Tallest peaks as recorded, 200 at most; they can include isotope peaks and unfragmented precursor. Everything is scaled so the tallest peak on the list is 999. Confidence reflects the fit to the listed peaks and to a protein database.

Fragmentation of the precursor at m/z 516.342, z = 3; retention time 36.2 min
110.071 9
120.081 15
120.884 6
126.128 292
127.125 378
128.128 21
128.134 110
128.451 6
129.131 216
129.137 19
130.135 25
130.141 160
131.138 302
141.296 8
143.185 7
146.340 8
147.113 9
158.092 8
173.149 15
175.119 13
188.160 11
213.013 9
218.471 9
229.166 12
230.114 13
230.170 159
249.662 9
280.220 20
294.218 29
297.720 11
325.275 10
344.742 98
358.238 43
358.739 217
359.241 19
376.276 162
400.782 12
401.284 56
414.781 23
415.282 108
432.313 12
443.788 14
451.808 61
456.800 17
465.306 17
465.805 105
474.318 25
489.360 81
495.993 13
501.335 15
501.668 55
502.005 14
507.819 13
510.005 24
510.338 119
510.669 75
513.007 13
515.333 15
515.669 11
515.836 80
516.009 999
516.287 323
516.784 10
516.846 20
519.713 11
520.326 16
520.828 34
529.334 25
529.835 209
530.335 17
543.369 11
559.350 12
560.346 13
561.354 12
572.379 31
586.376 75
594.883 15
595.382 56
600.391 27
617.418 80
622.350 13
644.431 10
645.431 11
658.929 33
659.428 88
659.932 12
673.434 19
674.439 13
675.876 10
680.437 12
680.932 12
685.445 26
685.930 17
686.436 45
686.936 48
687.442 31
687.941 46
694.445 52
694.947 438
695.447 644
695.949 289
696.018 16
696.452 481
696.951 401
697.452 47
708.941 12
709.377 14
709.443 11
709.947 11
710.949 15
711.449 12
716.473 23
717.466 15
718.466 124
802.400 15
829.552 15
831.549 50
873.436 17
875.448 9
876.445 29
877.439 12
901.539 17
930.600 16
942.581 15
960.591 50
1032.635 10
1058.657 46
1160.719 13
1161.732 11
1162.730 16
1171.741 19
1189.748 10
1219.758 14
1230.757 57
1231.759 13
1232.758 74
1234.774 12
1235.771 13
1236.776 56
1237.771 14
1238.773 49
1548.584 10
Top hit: [+229.1629]-K[+229.1629]ELTQIK[+229.1629] [confident, 99%]
Calculated monoisotopic mass: 1546.0063 Da
Matched intensity: 37%
Bonds covered: 6 of 6
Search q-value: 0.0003
Fragment matches:
376.276 → y1
489.360 → y2
617.418 → y3
718.466 → y4
831.549 → y5
960.591 → y6
294.218 → b1^2+
716.473 → b2
358.739 → b2^2+
829.552 → b3
415.282 → b3^2+
930.600 → b4
465.805 → b4^2+
1058.657 → b5
529.835 → b5^2+
1171.741 → b6
586.376 → b6^2+
600.391 → y3-17
942.581 → y6-18
456.800 → b4-18^2+
520.828 → b5-18^2+
510.338 → precursor-18^3+
230.170 → tag ion
126.128 → reporter ion
127.125 → reporter ion
128.128 → reporter ion
128.134 → reporter ion
129.131 → reporter ion
129.137 → reporter ion
130.135 → reporter ion
130.141 → reporter ion
131.138 → reporter ion
359.241 → b2^2+ isotope
510.669 → precursor-18^3+ isotope
530.335 → b5^2+ isotope

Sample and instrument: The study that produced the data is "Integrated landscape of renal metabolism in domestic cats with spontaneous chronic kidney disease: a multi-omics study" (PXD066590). Sample source (organism): Felis catus. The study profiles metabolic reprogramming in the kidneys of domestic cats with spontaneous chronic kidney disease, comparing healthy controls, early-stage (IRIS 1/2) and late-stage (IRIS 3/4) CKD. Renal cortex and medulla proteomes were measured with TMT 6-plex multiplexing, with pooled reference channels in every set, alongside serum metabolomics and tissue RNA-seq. Conditions of this sample: material: kidney medulla. Enzyme: trypsin. The mass spectrometer used for acquisition was Orbitrap Fusion Lumos.